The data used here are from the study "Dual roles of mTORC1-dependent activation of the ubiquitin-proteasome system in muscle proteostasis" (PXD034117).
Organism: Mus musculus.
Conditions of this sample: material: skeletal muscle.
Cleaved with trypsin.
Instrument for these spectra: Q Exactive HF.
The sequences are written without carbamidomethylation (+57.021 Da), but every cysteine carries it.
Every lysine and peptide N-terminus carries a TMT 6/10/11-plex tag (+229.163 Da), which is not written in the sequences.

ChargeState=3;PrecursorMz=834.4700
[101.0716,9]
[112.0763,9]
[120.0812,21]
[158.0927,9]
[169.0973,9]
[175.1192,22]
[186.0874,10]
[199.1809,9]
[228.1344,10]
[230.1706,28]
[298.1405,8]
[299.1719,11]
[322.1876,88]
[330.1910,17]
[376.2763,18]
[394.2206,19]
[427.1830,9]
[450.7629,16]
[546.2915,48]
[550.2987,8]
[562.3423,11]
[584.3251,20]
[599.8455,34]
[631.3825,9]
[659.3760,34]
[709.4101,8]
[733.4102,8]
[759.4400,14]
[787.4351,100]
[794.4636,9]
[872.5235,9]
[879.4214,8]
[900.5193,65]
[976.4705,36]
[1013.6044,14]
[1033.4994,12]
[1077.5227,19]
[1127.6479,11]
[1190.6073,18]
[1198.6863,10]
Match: VGCLQLINALITPAEELDFR
Chance of being right: 90%
Mods: only the fixed ones; Molecular formula: C109[13C]4H186N27[15N]O33S; Precursor mass error: +12.8 ppm; Backbone bonds with an ion: 14 of 19; Protein: Protein diaphanous homolog 1 (Diaph1, O08808); Residues: 303-322; Organism: Mus musculus; Precursor neutral mass: 2500.388 Da; Stretches of unproven order: V1-C3, A14-E16, L17-D18
Fragment matches:
[101.0716,9] = Q immonium
[112.0763,9] = unassigned
[120.0812,21] = F immonium
[158.0927,9] = y1-NH3
[169.0973,9] = PA internal
[175.1192,22] = y1
[186.0874,10] = NA internal
[199.1809,9] = unassigned
[228.1344,10] = IN internal
[230.1706,28] = whole tag
[298.1405,8] = PAE internal
[299.1719,11] = INA internal
[322.1876,88] = y2
[330.1910,17] = unassigned
[376.2763,18] = unassigned
[394.2206,19] = unassigned
[427.1830,9] = PAEE internal
[450.7629,16] = unassigned
[546.2915,48] = b3
[550.2987,8] = y4
[562.3423,11] = unassigned
[584.3251,20] = unassigned
[599.8455,34] = unassigned
[631.3825,9] = a4
[659.3760,34] = b4
[709.4101,8] = unassigned
[733.4102,8] = unassigned
[759.4400,14] = a5
[787.4351,100] = b5
[794.4636,9] = unassigned
[872.5235,9] = a6
[879.4214,8] = y7
[900.5193,65] = b6
[976.4705,36] = y8
[1013.6044,14] = b7
[1033.4994,12] = unassigned
[1077.5227,19] = y9
[1127.6479,11] = b8
[1190.6073,18] = y10
[1198.6863,10] = b9